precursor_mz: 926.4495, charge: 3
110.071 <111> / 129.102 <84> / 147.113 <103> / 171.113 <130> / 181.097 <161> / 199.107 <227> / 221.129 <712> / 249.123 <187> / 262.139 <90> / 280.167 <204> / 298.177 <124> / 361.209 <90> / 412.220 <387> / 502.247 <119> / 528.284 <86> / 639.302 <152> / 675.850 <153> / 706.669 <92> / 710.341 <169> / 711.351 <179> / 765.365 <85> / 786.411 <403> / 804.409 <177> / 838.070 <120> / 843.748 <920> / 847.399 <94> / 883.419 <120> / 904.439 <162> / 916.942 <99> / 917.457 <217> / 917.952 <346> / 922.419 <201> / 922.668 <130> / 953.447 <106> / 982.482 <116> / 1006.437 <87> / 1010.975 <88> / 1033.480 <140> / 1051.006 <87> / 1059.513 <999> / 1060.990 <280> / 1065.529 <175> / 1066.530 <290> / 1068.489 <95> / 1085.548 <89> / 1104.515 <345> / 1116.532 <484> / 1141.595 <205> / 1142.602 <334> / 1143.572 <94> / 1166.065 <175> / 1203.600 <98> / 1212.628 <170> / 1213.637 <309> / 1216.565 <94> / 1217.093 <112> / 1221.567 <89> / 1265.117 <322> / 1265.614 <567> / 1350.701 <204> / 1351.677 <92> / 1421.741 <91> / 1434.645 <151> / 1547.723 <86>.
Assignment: TFPTVNPSTGEVICQVAEGNKEDVDK
Probability: 99%
Chemical formula: C118H189N31O44S
Precursor mass error: +1.5 ppm
Bond coverage: 17 of 25
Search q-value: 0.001
Taxon: Mus musculus
Stretches of unproven order: T1-F2, S8-T9, G10-V12, C14-Q15, N20-D23
What each peak is: 1059.513 [y20²⁺] | 843.748 [y24³⁺] | 221.129 [a2] | 1265.614 [y24²⁺+i] | 1116.532 [y21²⁺] | 412.220 [int(PTVN)] | 1104.515 [y10] | 1265.117 [y24²⁺] | 280.167 [int(PTV-H2O)] | 249.123 [b2] | 1166.065 [y22²⁺] | 904.439 [y8] | 1434.645 [y13] | 1033.480 [y9] | 298.177 [int(PTV)] | 147.113 [y1] | 916.942 [y17²⁺] | 1203.600 [y11] | 1216.565 [y23²⁺] | 847.399 [y7] | 262.139 [y2] | 361.209 [y3] | 1010.975 [y19²⁺] | 1051.006 [y20-NH3²⁺] | 528.284 [b5-H2O] | 1547.723 [y14] | 765.365 [y14-H2O²⁺] | 129.102 [y1-H2O]

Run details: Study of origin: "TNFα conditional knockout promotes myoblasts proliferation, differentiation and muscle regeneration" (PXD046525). The sample originates from Mus musculus. The study asks how loss of TNFα in muscle affects myoblast differentiation and which proteins in the TNFα pathway change. Primary myoblasts from floxed control and TNFα conditional knockout mice were differentiated for 2 days, and their nuclear and cytoplasmic proteins were profiled separately. Sample conditions: material: primary myoblasts; genotype: floxed control (Tnf flox); time: 2 days differentiation; extract: cytoplasmic protein fraction. For digestion, trypsin was used. Setup: Orbitrap Exploris 480, HCD.